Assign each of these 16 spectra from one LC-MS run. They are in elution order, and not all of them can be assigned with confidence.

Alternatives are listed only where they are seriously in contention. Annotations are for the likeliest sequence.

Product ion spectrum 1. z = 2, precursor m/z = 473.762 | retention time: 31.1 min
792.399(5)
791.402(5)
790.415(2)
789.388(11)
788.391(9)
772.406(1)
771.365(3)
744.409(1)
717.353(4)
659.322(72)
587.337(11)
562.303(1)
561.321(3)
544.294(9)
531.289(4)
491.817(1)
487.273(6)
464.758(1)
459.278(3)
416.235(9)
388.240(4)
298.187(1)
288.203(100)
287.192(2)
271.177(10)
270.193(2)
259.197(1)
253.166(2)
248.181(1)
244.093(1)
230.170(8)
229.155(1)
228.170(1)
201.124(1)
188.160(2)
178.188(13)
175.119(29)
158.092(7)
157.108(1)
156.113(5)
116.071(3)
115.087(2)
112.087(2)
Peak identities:
  175.119 y1 +R
  288.203 y2 +L
  531.289 y5 +AGD
  287.192 b1 +(+229.16)-G
  416.235 b2 +E
  487.273 b3 +A
  544.294 b4 +G
  659.322 b5 +D
  772.406 b6 +L
  157.108 y1-H2O
  158.092 y1-NH3
  270.193 y2-H2O
  271.177 y2-NH3
  259.197 a1
  388.240 a2
  459.278 a3
  744.409 a6
  464.758 precursor-H2O 2+
  244.093 internal AGD
  112.087 immonium R-NH3
  230.170 tag ion
Ranked matches:
  (+229.16)-GEAGDLR, 0.80
  anything else, 0.20

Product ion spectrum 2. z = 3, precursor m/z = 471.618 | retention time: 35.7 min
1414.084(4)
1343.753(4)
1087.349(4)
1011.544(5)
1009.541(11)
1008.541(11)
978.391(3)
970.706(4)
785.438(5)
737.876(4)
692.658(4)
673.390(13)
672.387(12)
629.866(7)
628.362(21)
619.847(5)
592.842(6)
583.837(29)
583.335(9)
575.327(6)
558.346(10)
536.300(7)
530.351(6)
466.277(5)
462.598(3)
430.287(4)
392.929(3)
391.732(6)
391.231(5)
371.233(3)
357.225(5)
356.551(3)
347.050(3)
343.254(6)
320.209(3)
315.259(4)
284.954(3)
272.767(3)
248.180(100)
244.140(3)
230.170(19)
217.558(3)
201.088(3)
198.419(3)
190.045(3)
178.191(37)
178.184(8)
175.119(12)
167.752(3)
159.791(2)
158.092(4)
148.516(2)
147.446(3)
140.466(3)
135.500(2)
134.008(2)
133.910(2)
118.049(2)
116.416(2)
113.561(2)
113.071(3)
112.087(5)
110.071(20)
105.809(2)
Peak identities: nothing assigned
Ranked matches: unidentified

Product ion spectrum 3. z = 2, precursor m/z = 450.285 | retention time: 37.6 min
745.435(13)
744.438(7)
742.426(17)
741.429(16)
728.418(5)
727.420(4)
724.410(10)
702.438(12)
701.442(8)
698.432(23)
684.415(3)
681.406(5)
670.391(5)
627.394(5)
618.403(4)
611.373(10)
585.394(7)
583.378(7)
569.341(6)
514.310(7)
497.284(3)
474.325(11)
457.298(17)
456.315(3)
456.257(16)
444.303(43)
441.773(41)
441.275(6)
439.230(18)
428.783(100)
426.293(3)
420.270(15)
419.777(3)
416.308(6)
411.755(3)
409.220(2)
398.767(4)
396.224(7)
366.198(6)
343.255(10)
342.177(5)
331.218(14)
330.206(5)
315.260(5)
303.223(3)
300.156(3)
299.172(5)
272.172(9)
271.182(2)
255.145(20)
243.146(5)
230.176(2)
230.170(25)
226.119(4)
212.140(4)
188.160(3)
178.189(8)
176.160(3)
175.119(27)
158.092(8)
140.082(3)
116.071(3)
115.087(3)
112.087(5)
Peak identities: nothing assigned
Ranked matches: unassigned

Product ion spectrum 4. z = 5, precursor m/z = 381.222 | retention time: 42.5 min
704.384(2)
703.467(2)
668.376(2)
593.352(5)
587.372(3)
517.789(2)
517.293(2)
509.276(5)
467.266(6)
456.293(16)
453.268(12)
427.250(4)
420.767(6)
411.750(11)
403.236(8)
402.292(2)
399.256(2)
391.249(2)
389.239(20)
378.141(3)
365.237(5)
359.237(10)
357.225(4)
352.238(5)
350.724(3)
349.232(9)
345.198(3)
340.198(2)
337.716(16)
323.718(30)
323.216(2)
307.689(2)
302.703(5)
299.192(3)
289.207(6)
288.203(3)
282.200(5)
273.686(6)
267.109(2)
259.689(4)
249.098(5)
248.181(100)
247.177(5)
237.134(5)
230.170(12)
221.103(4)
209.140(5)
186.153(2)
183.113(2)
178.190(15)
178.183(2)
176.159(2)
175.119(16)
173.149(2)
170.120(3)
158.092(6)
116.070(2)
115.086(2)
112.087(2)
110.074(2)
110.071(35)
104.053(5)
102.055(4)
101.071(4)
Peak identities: nothing assigned
Ranked matches: no peptide assigned

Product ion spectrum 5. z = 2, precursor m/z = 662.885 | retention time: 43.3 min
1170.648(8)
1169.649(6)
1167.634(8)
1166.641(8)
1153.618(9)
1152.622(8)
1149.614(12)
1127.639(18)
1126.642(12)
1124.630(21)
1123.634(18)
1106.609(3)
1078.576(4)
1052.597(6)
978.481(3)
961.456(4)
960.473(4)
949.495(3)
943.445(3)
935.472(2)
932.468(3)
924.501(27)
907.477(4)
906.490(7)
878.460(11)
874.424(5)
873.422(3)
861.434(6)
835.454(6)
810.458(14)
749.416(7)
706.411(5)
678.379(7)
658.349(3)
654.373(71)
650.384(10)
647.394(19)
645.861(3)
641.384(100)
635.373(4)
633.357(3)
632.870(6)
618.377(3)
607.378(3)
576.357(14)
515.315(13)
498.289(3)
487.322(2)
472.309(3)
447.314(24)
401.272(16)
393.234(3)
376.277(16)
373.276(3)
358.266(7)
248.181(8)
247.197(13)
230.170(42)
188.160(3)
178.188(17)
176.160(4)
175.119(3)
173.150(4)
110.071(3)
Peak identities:
  376.277 y1 +K(+229.16)
  447.314 y2 +A
  576.357 y3 +E
  749.416 b5
  878.460 b6 +E
  949.495 b7 +A
  358.266 y1-H2O
  654.373 precursor-NH3 2+
  110.071 immonium H
  230.170 tag ion
Ranked matches:
  (+229.16)-EGVPHEAK(+229.16), 0.45
  anything else, 0.55

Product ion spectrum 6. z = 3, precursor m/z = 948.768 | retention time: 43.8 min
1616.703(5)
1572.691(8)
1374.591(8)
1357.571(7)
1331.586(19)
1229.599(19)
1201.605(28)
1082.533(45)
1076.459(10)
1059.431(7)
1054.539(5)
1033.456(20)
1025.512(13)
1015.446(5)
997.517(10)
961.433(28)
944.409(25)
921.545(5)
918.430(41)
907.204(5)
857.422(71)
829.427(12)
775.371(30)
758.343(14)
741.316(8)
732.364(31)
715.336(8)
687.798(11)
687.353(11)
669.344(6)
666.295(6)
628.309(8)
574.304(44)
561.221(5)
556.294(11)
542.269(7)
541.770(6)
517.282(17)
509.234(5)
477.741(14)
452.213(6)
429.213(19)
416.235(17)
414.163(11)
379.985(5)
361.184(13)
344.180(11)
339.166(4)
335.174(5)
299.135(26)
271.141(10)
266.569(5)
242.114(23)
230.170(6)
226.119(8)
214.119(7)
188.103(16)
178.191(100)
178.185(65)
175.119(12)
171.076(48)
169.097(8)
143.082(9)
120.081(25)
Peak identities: nothing assigned
Ranked matches: not identified

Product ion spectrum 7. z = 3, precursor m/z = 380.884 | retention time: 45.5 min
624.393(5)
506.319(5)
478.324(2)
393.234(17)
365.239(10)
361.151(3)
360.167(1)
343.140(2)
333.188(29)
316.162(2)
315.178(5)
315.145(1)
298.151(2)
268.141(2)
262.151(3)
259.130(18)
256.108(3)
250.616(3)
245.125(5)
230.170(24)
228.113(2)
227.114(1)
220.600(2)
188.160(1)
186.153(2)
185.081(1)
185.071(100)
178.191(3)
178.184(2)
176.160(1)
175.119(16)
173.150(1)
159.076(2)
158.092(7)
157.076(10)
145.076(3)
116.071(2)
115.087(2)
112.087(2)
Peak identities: nothing assigned
Ranked matches: no peptide assigned

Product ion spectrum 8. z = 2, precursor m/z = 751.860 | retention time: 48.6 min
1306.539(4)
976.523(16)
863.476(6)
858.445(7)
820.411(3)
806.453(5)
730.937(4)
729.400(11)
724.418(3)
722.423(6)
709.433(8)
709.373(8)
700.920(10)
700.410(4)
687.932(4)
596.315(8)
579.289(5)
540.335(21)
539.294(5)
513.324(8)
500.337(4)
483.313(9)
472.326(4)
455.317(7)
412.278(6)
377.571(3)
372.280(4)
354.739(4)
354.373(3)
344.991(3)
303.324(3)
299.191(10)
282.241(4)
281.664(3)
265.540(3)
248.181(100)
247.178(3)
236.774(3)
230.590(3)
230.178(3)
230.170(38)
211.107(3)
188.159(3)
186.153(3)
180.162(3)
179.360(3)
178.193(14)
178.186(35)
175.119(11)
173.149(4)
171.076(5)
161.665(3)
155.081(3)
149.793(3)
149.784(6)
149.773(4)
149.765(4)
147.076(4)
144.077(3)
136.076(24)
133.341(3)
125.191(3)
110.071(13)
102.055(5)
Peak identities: nothing assigned
Ranked matches: none found

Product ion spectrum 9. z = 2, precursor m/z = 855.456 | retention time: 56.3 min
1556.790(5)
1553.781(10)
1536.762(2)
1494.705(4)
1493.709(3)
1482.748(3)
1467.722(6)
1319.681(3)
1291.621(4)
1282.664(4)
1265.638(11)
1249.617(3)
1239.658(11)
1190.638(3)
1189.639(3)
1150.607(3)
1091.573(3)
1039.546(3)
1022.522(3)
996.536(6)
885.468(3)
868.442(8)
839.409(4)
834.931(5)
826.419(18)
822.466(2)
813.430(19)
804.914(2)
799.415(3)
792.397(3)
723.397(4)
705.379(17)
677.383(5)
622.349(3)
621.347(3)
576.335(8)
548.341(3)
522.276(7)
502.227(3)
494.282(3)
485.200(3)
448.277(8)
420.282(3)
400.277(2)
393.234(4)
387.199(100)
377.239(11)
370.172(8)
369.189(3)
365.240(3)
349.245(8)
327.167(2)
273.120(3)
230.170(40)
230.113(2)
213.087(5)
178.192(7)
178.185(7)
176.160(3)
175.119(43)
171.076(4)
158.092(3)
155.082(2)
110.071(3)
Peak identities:
  175.119 y1 +R
  393.234 b1 +(+229.16)-Y
  522.276 b2 +E
  621.347 b3 +V
  1150.607 b8
  158.092 y1-NH3
  365.240 a1
  494.282 a2
  230.170 tag ion
Ranked matches:
  (+229.16)-YEVTVSNQGQSLR, 0.60
  anything else, 0.40

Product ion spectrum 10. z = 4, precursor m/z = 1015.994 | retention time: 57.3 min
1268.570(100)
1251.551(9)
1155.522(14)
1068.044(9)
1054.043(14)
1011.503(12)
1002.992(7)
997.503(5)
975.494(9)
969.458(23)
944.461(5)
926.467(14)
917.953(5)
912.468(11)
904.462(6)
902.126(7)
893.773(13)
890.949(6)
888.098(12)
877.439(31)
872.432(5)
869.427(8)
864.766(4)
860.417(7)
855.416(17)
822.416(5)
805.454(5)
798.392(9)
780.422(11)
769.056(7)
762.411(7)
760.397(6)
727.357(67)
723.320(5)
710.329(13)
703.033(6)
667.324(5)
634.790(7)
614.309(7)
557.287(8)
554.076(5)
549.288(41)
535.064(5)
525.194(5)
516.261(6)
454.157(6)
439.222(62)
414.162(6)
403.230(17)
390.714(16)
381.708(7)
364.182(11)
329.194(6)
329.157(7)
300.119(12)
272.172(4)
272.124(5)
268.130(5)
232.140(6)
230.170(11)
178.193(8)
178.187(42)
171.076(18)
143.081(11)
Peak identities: nothing assigned
Ranked matches: no peptide assigned

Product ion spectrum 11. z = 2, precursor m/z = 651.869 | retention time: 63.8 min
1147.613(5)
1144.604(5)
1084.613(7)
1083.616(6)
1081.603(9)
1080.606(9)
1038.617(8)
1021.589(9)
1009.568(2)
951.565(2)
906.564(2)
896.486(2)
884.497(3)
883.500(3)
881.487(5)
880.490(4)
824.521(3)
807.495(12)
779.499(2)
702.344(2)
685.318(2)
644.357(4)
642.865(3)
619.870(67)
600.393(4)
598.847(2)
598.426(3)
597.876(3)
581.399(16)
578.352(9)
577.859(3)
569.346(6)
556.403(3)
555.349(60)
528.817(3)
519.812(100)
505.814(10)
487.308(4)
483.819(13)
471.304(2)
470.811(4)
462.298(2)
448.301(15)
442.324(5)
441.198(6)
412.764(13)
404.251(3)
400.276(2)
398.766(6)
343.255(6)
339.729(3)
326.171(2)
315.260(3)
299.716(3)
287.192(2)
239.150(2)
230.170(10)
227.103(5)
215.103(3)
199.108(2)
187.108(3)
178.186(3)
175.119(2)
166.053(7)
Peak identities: nothing assigned
Ranked matches: none found

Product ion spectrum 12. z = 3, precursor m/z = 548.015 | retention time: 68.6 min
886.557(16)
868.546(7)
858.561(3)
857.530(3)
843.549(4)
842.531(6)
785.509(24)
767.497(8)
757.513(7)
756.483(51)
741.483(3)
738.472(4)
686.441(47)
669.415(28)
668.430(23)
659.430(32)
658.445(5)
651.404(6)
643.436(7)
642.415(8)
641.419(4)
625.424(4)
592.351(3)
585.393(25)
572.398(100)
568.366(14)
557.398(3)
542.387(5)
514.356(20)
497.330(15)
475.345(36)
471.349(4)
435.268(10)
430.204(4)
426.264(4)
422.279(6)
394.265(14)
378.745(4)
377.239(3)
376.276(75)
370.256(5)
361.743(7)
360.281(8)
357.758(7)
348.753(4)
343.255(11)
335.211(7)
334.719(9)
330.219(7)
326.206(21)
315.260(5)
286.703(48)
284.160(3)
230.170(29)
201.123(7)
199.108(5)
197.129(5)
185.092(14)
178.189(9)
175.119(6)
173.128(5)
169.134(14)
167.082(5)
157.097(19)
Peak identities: nothing assigned
Ranked matches: no confident match

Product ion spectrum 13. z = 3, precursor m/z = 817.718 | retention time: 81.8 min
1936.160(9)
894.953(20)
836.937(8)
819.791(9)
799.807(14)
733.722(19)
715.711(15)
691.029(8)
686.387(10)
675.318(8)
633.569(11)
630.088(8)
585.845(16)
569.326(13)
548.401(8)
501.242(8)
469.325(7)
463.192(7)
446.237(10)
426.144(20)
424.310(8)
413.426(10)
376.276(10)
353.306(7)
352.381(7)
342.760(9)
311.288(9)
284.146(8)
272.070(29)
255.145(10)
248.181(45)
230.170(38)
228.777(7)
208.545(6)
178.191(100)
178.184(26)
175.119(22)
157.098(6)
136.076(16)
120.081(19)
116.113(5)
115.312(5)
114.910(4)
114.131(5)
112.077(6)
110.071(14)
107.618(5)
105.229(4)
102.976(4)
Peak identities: nothing assigned
Ranked matches: none found

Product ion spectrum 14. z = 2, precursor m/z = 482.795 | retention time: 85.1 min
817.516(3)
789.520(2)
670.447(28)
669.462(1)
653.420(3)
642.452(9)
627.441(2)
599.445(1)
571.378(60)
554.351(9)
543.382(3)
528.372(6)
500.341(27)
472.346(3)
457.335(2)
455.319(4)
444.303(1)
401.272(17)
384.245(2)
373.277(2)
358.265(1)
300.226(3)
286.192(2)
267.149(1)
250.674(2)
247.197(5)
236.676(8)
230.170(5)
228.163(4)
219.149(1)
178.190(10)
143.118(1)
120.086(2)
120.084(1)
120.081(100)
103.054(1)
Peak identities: nothing assigned
Ranked matches: none found

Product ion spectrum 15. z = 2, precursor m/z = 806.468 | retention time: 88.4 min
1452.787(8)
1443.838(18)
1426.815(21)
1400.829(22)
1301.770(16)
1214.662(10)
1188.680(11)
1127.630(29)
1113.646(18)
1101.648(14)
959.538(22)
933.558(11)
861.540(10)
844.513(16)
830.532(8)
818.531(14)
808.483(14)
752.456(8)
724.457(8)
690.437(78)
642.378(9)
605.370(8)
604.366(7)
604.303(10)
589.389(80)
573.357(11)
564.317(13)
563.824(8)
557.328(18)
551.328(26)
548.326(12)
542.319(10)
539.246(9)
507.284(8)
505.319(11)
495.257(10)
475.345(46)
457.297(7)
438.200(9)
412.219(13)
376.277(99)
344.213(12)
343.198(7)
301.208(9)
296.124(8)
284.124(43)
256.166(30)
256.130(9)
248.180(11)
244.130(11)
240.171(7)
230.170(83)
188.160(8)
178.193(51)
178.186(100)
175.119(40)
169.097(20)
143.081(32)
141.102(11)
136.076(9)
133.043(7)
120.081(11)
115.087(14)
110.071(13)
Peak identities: nothing assigned
Ranked matches: none found

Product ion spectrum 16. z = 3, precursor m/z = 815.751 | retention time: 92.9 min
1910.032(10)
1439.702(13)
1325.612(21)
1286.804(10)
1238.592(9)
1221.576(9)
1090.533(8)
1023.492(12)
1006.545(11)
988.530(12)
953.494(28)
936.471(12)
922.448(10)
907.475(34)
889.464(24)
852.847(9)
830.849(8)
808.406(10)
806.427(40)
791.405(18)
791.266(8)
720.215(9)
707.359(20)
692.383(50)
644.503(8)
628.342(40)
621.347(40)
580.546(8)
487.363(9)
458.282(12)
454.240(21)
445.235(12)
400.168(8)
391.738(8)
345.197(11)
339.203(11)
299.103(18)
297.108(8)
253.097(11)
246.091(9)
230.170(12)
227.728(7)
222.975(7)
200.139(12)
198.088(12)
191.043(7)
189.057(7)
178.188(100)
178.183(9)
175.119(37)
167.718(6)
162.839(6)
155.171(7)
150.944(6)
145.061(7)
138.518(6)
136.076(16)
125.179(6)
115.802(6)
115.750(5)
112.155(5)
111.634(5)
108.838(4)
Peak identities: nothing assigned
Ranked matches: no reliable match

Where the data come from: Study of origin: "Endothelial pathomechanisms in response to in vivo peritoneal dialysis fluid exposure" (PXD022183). The material is from Homo sapiens. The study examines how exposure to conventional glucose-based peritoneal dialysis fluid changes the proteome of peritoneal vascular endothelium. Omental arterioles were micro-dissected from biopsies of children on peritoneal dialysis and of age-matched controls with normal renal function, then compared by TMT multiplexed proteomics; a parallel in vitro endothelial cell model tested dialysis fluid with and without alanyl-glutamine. The protease here was trypsin. Acquired on Q Exactive with HCD.